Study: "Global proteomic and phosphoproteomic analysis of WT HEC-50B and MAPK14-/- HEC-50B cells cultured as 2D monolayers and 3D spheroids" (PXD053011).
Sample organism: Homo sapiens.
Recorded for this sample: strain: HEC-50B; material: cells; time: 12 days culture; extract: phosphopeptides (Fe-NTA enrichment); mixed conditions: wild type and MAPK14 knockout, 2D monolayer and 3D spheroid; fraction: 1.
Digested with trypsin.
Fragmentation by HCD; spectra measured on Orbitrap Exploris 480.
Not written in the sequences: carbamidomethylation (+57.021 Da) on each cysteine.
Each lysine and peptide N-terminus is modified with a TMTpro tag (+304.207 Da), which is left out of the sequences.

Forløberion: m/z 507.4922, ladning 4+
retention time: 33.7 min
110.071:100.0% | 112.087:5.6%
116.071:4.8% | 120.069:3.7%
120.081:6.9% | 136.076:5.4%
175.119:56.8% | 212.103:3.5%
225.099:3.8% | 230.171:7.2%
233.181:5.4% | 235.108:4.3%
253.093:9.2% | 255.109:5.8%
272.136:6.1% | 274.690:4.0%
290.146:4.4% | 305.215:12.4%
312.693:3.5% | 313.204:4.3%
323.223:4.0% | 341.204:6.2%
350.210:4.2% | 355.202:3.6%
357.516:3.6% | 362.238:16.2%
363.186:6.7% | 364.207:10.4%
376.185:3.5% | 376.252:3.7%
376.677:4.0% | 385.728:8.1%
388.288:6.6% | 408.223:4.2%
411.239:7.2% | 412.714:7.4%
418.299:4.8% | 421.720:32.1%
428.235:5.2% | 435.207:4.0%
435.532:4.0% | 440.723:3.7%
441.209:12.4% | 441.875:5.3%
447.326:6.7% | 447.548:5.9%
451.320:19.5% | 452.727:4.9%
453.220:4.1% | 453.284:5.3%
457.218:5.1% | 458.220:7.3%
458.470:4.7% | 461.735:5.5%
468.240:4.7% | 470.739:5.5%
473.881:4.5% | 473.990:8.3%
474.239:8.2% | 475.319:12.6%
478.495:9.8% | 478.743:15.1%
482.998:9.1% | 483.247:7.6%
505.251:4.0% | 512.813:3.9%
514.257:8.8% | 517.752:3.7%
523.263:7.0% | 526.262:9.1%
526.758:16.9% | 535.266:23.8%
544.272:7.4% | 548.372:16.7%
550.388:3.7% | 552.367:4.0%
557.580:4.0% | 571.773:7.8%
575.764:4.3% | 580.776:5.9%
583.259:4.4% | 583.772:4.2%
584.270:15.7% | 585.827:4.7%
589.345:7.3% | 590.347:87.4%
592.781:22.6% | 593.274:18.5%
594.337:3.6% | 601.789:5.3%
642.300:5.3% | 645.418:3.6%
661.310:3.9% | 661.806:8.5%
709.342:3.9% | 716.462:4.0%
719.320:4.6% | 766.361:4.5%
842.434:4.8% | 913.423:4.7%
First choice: GLDHDFGPS(+79.97)RDRDR (very high)
Mods: phosphorylation on S9; Theoretical neutral mass: 2025.9343 Da; Bond coverage: 7 of 13; Protein: Tight junction protein 2 (TJP2, Q9UDY2); Protein positions: 224-237; Species: Homo sapiens; Order not fixed by the main ion series: F6-R12
Fragment assignments: [(175.12, "y1"), (290.15, "y2"), (362.24, "b1"), (475.32, "b2"), (590.35, "b3"), (364.21, "b4^2"), (842.43, "b5"), (421.72, "b5^2"), (272.14, "y2-H2O"), (428.24, "y3-H2O"), (470.74, "y8-H3PO4^2"), (544.27, "y9-H3PO4^2"), (601.79, "y10-H3PO4^2"), (355.20, "b4-H2O^2"), (412.71, "b5-H2O^2"), (447.33, "a2"), (483.00, "precursor-H3PO4^4"), (225.10, "int(DH-CO)"), (253.09, "int(DH)"), (110.07, "imm. H"), (112.09, "imm. R-NH3"), (120.08, "imm. F"), (305.22, "intact tag"), (483.25, "precursor-H3PO4^4+i")]